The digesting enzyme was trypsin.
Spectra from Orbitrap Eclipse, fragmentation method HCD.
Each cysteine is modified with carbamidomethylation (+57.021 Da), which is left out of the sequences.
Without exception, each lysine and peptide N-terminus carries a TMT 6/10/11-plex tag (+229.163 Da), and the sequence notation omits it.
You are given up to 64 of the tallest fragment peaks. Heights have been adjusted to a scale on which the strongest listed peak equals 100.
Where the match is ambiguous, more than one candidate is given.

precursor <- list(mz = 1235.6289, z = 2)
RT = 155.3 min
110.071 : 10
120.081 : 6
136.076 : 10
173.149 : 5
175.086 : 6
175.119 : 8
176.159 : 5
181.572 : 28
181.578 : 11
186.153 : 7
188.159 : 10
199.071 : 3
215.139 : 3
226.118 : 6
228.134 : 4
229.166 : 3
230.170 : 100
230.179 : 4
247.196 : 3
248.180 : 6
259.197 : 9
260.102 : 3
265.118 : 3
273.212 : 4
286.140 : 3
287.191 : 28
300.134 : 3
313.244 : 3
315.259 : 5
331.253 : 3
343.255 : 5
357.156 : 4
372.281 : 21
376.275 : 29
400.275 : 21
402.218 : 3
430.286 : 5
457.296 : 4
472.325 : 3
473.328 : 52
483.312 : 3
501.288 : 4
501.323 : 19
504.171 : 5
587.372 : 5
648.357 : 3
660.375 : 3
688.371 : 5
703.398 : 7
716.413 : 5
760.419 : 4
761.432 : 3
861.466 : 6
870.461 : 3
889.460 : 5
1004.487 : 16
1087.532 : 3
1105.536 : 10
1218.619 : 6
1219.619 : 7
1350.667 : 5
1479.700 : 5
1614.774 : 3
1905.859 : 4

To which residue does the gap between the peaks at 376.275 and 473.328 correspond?
Taking the difference yields 97.053, in agreement with proline (P), residue mass 97.053.

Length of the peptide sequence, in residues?
17 residues long.

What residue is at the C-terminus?
Lysine (K).

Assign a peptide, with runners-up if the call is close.
GITW(+15.99)GEDTLMEYLENPK (highly likely)

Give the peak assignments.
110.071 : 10 unknown
120.081 : 6 unknown
136.076 : 10 imm. Y
173.149 : 5 unknown
175.086 : 6 unknown
175.119 : 8 unknown
176.159 : 5 unknown
181.572 : 28 unknown
181.578 : 11 unknown
186.153 : 7 unknown
188.159 : 10 unknown
199.071 : 3 unknown
215.139 : 3 internal IT
226.118 : 6 unknown
228.134 : 4 unknown
229.166 : 3 unknown
230.170 : 100 cleaved tag
230.179 : 4 unknown
247.196 : 3 unknown
248.180 : 6 unknown
259.197 : 9 a1
260.102 : 3 internal W(+15.99)G
265.118 : 3 unknown
273.212 : 4 unknown
286.140 : 3 unknown
287.191 : 28 b1
300.134 : 3 unknown
313.244 : 3 unknown
315.259 : 5 unknown
331.253 : 3 unknown
343.255 : 5 unknown
357.156 : 4 unknown
372.281 : 21 a2
376.275 : 29 y1
400.275 : 21 b2
402.218 : 3 unknown
430.286 : 5 unknown
457.296 : 4 unknown
472.325 : 3 unknown
473.328 : 52 y2
483.312 : 3 b3-H2O
501.288 : 4 unknown
501.323 : 19 b3
504.171 : 5 internal W(+15.99)GED
587.372 : 5 y3
648.357 : 3 unknown
660.375 : 3 unknown
688.371 : 5 unknown
703.398 : 7 b4
716.413 : 5 y4
760.419 : 4 b5
761.432 : 3 unknown
861.466 : 6 a6
870.461 : 3 unknown
889.460 : 5 b6
1004.487 : 16 b7
1087.532 : 3 b8-H2O
1105.536 : 10 b8
1218.619 : 6 b9
1219.619 : 7 b9 13C
1350.667 : 5 unknown
1479.700 : 5 unknown
1614.774 : 3 unknown
1905.859 : 4 unknown

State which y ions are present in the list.
y1, y2, y3 and y4.

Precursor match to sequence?
Compared with the calculated m/z (1235.6324), the error amounts to -2.9 ppm.

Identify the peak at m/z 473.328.
The peak at m/z 473.328 belongs to y2, i.e. the last 2 residues (PK), charge 1+.

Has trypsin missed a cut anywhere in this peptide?
The peptide contains none.